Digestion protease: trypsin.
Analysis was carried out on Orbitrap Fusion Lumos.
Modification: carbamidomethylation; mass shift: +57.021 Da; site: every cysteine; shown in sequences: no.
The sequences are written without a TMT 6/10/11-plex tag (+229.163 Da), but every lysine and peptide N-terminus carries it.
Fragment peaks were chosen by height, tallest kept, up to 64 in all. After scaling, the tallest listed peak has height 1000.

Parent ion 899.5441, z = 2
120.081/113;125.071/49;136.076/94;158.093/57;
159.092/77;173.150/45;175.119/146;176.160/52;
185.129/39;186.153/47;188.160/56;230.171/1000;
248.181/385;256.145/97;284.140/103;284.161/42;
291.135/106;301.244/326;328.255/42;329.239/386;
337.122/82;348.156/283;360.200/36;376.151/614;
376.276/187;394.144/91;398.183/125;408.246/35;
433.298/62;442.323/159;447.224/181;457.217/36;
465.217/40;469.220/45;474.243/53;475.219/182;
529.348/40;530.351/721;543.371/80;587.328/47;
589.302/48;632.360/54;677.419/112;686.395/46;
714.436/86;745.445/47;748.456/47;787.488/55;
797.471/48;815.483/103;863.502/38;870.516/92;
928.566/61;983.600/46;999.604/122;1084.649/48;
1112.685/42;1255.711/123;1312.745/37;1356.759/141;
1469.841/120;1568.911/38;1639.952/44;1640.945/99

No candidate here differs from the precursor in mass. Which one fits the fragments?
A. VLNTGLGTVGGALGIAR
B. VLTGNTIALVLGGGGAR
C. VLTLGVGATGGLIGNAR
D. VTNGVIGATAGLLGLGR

B, that is, VLTGNTIALVLGGGGAR. Ion matches (b and y): 8 for A, 19 for B, 8 for C and 5 for D.

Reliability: 99%
Fragment assignments: 158.093 = y1-17; 175.119 = y1; 230.171 = tag ion; 301.244 = a1; 329.239 = b1; 360.200 = y4; 442.323 = b2; 457.217 = y6-17; 474.243 = y6; 543.371 = b3; 587.328 = y7; 686.395 = y8; 714.436 = b5; 787.488 = a6; 797.471 = b6-18; 815.483 = b6; 870.516 = y10; 928.566 = b7; 983.600 = y11; 999.604 = b8; 1084.649 = y12; 1112.685 = b9; 1255.711 = y14; 1356.759 = y15; 1469.841 = y16